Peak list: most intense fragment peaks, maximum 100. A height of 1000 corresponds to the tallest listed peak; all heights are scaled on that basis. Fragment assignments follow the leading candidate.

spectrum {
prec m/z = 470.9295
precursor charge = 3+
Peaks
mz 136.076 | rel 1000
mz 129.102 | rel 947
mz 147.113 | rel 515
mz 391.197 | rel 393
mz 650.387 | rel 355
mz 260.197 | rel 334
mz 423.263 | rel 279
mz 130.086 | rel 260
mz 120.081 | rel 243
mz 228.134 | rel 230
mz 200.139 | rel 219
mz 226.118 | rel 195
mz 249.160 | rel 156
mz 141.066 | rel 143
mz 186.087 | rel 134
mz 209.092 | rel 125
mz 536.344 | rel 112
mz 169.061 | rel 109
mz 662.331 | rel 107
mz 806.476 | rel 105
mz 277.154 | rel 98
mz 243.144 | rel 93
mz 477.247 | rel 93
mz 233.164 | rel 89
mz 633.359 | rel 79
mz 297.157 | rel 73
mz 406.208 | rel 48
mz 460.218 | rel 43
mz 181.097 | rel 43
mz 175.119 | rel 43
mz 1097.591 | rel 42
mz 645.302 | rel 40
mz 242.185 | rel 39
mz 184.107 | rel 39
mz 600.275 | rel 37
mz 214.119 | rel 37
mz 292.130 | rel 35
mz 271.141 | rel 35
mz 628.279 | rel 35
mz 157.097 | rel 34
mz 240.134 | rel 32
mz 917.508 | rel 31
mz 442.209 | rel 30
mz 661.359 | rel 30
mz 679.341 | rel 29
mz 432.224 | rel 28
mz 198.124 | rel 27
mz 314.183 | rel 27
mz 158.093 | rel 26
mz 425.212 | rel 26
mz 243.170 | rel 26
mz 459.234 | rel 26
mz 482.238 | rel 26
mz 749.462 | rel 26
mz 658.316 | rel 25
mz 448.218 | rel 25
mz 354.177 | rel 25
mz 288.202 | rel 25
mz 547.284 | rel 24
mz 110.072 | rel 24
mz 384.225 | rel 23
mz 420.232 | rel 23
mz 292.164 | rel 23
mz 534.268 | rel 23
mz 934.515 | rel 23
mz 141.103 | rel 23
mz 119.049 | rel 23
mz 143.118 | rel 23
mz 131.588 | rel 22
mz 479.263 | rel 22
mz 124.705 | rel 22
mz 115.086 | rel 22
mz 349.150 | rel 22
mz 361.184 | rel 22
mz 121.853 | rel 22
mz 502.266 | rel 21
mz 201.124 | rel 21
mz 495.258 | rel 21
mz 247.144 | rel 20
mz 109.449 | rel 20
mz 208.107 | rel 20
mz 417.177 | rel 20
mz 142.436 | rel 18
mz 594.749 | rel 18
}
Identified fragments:
147.113  y1
260.197  y2
423.263  y3
536.344  y4
650.387  y5
749.462  y6
806.476  y7
1097.591  y9
186.087  b2
314.183  b3
477.247  b4
662.331  b6
129.102  y1-H2O
130.086  y1-NH3
242.185  y2-H2O
243.170  y2-NH3
633.359  y5-NH3
917.508  y8-NH3
169.061  b2-NH3
297.157  b3-NH3
459.234  b4-H2O
460.218  b4-NH3
645.302  b6-NH3
158.093  a2
157.097  internal GV
200.139  internal NL-CO
214.119  internal VN
228.134  internal NL
243.144  internal NK
249.160  internal LY-CO
271.141  internal GVN
277.154  internal LY
292.130  internal YQ
292.164  internal KY
349.150  internal YQG
384.225  internal GVNL
391.197  internal NLY
406.208  internal NKY
448.218  internal YQGV
534.268  internal NKYQ
136.076  Y immonium
Match: ANKYQGVNLYIK
Match probability: 0.99
Alternatives: none in contention
Formula: C65H103N17O18 | Precursor mass error: -0.0 ppm | Share of listed intensity explained: 78% | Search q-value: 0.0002 | Order not fixed by the main ion series: A1-N2

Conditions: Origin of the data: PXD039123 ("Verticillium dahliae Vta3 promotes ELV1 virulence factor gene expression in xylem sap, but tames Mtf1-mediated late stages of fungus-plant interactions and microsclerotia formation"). Organism: Verticillium dahliae JR2. Conditions of this sample: strain: JR2; material: mycelium; medium: potato dextrose medium; time: 5 days growth; extract: GFP-Trap pull-down eluate. Protease: trypsin. The peptides were measured on Q Exactive HF. Where isotope peaks gave a fragment's charge, it was converted to its singly charged m/z.